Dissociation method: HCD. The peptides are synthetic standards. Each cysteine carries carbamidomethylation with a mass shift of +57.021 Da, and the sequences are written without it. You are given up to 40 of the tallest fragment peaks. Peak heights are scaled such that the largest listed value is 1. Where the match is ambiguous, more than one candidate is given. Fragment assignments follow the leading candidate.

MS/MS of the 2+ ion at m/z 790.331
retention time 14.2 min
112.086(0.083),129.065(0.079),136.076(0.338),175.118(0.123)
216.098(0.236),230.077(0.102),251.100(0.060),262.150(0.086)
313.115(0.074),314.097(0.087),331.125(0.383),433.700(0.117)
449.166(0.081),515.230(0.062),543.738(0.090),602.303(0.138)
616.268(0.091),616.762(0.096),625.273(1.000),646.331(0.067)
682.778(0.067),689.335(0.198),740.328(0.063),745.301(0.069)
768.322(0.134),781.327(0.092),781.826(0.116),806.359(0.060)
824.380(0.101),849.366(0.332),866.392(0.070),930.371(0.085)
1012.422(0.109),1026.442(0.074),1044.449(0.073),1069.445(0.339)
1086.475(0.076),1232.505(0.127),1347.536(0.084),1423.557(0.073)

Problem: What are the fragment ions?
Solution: 175.12 [y1 +R]; 262.15 [y2 +S]; 866.39 [y8]; 433.70 [y8^2]; 515.23 [y9^2 +Y]; 1086.48 [y10 +G]; 543.74 [y10^2]; 625.27 [y11^2 +Y]; 682.78 [y12^2 +D]; 216.10 [b2 +TN]; 331.13 [b3 +D]; 602.30 [y6-NH3]; 689.34 [y7-NH3]; 849.37 [y8-NH3]; 1012.42 [y9-NH3]; 1069.45 [y10-NH3]; 1232.51 [y11-NH3]; 616.27 [y11-H2O^2]; 616.76 [y11-NH3^2]; 1347.54 [y12-NH3]; 313.12 [b3-H2O]; 314.10 [b3-NH3]; 781.33 [precursor-H2O^2]; 781.83 [precursor-NH3^2]; 230.08 [int ND]; 112.09 [imm. R-NH3]; 136.08 [imm. Y]

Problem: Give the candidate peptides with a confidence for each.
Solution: TNDYGYCSGGSRSR
P(correct): 99%
Lower-ranked matches: none

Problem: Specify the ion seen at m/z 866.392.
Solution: At m/z 866.392 the ion is y8, which denotes the last 8 residues (CSGGSRSR), charge 1+.

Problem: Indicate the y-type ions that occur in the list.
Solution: y1, y2, y8, y9, y10, y11 and y12.